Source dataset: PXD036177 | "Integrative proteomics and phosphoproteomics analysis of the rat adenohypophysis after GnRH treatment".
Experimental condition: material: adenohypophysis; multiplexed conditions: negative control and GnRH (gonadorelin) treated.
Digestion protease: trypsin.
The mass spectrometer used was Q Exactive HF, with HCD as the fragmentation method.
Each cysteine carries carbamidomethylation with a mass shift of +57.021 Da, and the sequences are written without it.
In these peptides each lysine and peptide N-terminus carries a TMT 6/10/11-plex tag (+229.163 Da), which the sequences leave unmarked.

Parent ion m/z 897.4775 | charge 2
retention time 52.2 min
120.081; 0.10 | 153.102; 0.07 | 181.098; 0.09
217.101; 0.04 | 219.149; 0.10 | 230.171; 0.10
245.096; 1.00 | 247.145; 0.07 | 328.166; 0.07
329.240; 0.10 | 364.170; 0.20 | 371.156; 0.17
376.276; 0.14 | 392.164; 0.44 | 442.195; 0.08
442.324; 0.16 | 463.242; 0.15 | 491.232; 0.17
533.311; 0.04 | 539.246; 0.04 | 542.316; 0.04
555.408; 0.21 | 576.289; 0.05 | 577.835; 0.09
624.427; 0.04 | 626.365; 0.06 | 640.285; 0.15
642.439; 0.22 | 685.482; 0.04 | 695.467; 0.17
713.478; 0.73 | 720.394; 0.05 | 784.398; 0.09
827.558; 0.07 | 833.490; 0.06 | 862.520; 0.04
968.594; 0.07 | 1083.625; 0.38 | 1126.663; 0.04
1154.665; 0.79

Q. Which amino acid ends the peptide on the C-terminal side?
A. Methionine, M.

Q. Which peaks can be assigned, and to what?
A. {"y5": 640.29, "b1": 329.24, "b2": 442.32, "b3": 555.41, "b4": 642.44, "b5": 713.48, "b8": 968.59, "b9": 1083.63, "b10": 1154.67, "y5-CH4SO": 576.29, "b4-H2O": 624.43, "b5-H2O": 695.47, "a5": 685.48, "a10": 1126.66, "internal PM[Oxidation]-CO": 217.10, "internal FV-CO": 219.15, "internal PM[Oxidation]": 245.10, "internal FV": 247.15, "internal PSAD": 371.16, "internal PM[Oxidation]F": 392.16, "internal PSADA": 442.20, "internal PM[Oxidation]FV": 491.23, "internal PSADAP": 539.25, "F immonium": 120.08, "cleaved tag": 230.17}

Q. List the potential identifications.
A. VIISAPSADAPM[Oxidation]FVM
Chance of being right: 95%
Runners-up: none in contention

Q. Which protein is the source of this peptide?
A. Glyceraldehyde-3-phosphate dehydrogenase (Gapdh, P04797), residues 117 to 131; number of other genes with the same peptide: 6.

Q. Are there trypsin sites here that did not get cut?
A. No missed cleavages.

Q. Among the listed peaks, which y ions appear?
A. y5.

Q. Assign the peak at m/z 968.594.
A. m/z 968.594 corresponds to b8, i.e. the first 8 residues (VIISAPSA), charge 1+.